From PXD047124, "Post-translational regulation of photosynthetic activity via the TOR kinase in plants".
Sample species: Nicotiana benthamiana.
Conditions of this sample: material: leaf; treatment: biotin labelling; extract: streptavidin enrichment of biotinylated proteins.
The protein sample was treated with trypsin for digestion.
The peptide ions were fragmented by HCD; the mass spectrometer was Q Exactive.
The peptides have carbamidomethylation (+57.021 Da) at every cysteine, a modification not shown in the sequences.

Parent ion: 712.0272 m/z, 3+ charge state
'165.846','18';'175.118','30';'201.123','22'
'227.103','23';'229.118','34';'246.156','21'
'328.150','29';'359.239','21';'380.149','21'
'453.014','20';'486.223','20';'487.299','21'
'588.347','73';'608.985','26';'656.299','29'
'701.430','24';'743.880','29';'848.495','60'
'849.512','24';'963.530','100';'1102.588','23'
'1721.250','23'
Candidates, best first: {"LDVSSEPETNVDFLTQLAR": 0.99}
Modifications: none
Elemental formula: C92H148N24O34
Error: +0.4 ppm
Share of listed intensity explained: 70%
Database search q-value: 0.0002
Residues whose order the peaks leave open: L1-D2, V3-V11
Fragment annotation:
'165.846','18' "?";'175.118','30' "y1+";'201.123','22' "a2+"
'227.103','23' "EP internal";'229.118','34' "b2+";'246.156','21' "y2+"
'328.150','29' "PET internal";'359.239','21' "y3+";'380.149','21' "?"
'453.014','20' "?";'486.223','20' "?";'487.299','21' "y4+"
'588.347','73' "y5+";'608.985','26' "?";'656.299','29' "?"
'701.430','24' "y6+";'743.880','29' "y13-NH3++";'848.495','60' "y7+"
'849.512','24' "?";'963.530','100' "y8+";'1102.588','23' "?"
'1721.250','23' "?"